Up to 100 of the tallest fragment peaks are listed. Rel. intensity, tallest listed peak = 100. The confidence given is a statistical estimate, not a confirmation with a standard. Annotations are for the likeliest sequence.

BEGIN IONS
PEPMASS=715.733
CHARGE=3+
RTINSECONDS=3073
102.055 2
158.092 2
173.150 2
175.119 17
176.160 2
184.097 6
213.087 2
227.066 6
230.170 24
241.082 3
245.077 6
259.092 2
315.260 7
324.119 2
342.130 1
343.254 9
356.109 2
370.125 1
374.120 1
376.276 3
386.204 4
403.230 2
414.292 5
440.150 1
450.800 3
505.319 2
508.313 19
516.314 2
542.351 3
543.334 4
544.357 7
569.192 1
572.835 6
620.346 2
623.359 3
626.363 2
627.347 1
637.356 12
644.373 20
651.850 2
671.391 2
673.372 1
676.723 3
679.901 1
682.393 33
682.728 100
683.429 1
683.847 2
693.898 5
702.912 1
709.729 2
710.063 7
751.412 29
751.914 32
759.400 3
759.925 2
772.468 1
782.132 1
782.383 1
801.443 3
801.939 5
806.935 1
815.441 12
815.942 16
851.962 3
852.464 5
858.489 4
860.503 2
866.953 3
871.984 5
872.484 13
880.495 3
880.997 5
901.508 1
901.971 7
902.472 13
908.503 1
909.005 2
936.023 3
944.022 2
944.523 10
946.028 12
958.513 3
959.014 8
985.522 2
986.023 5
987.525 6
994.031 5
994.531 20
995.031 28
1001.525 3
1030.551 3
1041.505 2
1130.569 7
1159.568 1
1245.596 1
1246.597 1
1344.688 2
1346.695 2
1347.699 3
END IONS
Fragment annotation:
m/z 175.119: y1 +R
m/z 403.230: y2 +K[Succinyl]
m/z 516.314: y3 +L
m/z 644.373: y4 +Q
m/z 759.400: y5 +D
m/z 872.484: y6 +I
m/z 1001.525: y7 +E
m/z 1130.569: y8 +E
m/z 1245.596: y9 +D
m/z 901.971: y12++ +AEK[TMT6plex]
m/z 343.254: b1 +[TMT6plex]-I
m/z 414.292: b2 +A
m/z 543.334: b3 +E
m/z 450.800: b4++ +K[TMT6plex]
m/z 508.313: b5++ +D
m/z 572.835: b6++ +E
m/z 637.356: b7++ +E
m/z 693.898: b8++ +I
m/z 751.412: b9++ +D
m/z 815.441: b10++ +Q
m/z 871.984: b11++ +L
m/z 158.092: y1-NH3
m/z 386.204: y2-NH3
m/z 626.363: y4-H2O
m/z 627.347: y4-NH3
m/z 806.935: b10-NH3++
m/z 315.260: a1
m/z 709.729: precursor-H2O+++
m/z 710.063: precursor-NH3+++
m/z 356.109: int(DEE-H2O)
m/z 374.120: int(DEE)
m/z 673.372: int(AEK[TMT6plex]D)
m/z 102.055: imm E
m/z 230.170: tag ion
m/z 751.914: b9++ M+1
m/z 815.942: b10++ M+1
m/z 902.472: y12++ M+1
m/z 1246.597: y9 M+1
Putative peptide: [TMT6plex]-IAEK[TMT6plex]DEEIDQLK[Succinyl]R, probability 90%
Mods: a TMT 6/10/11-plex tag on the N-terminus, a TMT 6/10/11-plex tag on K4 and succinylation on K12 | Molecular formula: C87[13C]8H159N21[15N]2O32 | Calculated mass: 2144.1731 Da | Bond coverage: 12 of 12 | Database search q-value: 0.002 | Residues the ladder does not order: none

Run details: Source species: Mus musculus. Sample conditions: strain: C57BL/6J; material: quadriceps muscle; extract: TiO2 phosphopeptide enrichment (acetyl-lysine flow-through); sex: male; mixed groups: young, aged, aged + Corylin, pooled reference. Enzyme used for proteolysis: trypsin. Spectra were acquired on Orbitrap Fusion Lumos.